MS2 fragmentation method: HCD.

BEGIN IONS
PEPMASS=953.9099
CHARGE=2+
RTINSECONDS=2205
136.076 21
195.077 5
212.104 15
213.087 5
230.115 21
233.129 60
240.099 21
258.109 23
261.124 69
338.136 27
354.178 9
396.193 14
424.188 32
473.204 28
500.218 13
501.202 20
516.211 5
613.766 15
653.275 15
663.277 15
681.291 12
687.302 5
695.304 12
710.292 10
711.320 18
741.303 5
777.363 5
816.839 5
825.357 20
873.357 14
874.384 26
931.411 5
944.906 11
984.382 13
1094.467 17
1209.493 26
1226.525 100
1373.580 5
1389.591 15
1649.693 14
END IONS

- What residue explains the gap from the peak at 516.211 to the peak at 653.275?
  They sit 137.064 apart, and that matches histidine (H) (residue mass 137.059).

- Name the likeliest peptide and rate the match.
  QEPYYPQQYGHYGYN (0.99)

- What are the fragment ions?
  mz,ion
516.21,y4
653.28,y5 +H
710.29,y6 +G
873.36,y7 +Y
1226.53,y10 +PQQ
613.77,y10^2
1389.59,y11 +Y
695.30,y11^2
1649.69,y13 +PY
825.36,y13^2
258.11,b2 +QE
681.29,b5 +PYY
984.38,y8-NH3
1209.49,y10-NH3
816.84,y13-NH3^2
240.10,b2-H2O
338.14,b3-NH3
500.22,b4-H2O
663.28,b5-H2O
687.30,b11-H2O^2
230.12,a2
944.91,p-H2O^2
233.13,PY-CO internal
261.12,PY internal
354.18,PQQ internal
424.19,PYY internal
711.32,PQQYGH internal
777.36,PYYPQQ internal
136.08,imm Y

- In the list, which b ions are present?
  b2 and b5.